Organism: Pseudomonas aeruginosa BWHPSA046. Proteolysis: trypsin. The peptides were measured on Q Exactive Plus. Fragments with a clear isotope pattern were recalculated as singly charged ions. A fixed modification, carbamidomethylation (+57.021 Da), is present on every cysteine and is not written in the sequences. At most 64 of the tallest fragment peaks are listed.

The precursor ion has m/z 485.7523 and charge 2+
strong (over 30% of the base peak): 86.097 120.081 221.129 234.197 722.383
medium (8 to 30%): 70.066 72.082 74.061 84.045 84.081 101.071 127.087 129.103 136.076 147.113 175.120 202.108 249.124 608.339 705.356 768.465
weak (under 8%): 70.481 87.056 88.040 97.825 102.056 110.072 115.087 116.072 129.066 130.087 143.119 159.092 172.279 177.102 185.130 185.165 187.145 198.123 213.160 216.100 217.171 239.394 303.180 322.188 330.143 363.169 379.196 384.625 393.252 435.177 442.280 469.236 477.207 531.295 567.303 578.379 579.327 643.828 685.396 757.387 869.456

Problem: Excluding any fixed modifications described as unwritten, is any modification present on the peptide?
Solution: The answer is no.

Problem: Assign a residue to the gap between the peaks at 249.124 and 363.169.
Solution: The separation is 114.045, consistent with asparagine (N) at residue mass 114.043.

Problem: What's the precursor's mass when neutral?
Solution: Multiplying (m/z − 1.00728) by 2 gives a neutral mass of 969.490 Da.

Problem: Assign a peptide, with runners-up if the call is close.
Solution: TFNSQFVK [confident]

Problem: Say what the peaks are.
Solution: 72.082 is Imm-V, 74.061 is a1+, 84.045 is Imm-Q-NH3, 84.081 is Imm-K-NH3, 87.056 is Imm-N, 101.071 is Imm-Q, 120.081 is Imm-F, 129.103 is y1-H2O+, 130.087 is y1-NH3+, 147.113 is y1+, 216.100 is internal-SQ, 221.129 is a2+, 249.124 is b2+, 330.143 is internal-NSQ, 363.169 is b3+, 393.252 is y3+, 608.339 is y5+, 705.356 is y6-NH3+, 722.383 is y6+, 869.456 is y7+

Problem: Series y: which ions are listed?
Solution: y1, y3, y5, y6 and y7.